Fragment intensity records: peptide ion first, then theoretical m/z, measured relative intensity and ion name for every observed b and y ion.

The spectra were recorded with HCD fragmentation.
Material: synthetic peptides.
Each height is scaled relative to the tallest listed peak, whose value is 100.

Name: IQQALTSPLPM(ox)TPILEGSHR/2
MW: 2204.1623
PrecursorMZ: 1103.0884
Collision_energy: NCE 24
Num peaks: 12
441.246 25 b(4)
456.231 25 y(4)
554.330 12 b(5)
655.377 12 b(6)
742.409 12 b(7)
908.495 12 y(8)
952.546 25 b(9)
982.517 25 y(18)++
1253.631 75 y(11)
1463.767 100 y(13)
1550.800 50 y(14)
1651.847 38 y(15)

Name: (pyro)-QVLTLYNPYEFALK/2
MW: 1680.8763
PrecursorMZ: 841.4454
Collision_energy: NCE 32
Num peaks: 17
147.113 10 y(1)
211.108 2 b(2)
260.197 8 y(2)
324.192 33 b(3)
331.234 14 y(3)
425.239 100 b(4)
434.234 5 y(7)++
478.302 28 y(4)
538.324 15 b(5)
607.345 13 y(5)
701.387 4 b(6)
770.408 7 y(6)
867.461 91 y(7)
981.504 71 y(8)
1144.567 82 y(9)
1257.651 23 y(10)
1358.699 7 y(11)

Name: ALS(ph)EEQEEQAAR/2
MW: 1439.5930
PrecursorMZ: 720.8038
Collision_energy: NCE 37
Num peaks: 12
175.119 95 y(1)
185.128 37 b(2)
246.156 47 y(2)
317.193 74 y(3)
352.127 15 b(3)
445.252 87 y(4)
481.169 3 b(4)
574.294 99 y(5)
703.337 100 y(6)
831.396 98 y(7)
960.438 53 y(8)
1089.481 12 y(9)

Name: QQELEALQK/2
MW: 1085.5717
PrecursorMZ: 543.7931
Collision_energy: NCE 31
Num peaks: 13
147.113 53 y(1)
257.124 19 b(2)
275.171 48 y(2)
351.213 2 y(6)++
386.167 5 b(3)
388.255 40 y(3)
459.293 95 y(4)
588.335 100 y(5)
699.331 4 b(6)
701.419 80 y(6)
830.462 96 y(7)
940.473 4 b(8)
958.520 5 y(8)

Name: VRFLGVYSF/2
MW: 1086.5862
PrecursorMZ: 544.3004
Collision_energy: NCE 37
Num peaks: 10
166.086 100 y(1)
253.118 70 y(2)
256.177 8 b(2)
403.245 4 b(3)
416.182 2 y(3)
516.329 7 b(4)
573.351 48 b(5)
672.419 96 b(6)
835.482 44 b(7)
922.515 11 b(8)

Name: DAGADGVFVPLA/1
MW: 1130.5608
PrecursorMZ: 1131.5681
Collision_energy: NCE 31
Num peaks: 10
187.071 14 b(2)
244.093 37 b(3)
300.192 91 y(3)
315.130 62 b(4)
399.260 19 y(4)
430.157 34 b(5)
487.178 45 b(6)
586.247 100 b(7)
733.315 95 b(8)
832.384 17 b(9)

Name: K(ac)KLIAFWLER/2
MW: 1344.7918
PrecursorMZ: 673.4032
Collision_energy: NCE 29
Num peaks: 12
175.119 16 y(1)
299.208 73 b(2)
412.292 55 b(3)
417.246 6 y(3)
525.376 23 b(4)
588.350 21 y(9)++
603.325 18 y(4)
750.393 29 y(5)
821.430 84 y(6)
934.515 63 y(7)
1047.599 100 y(8)
1175.693 5 y(9)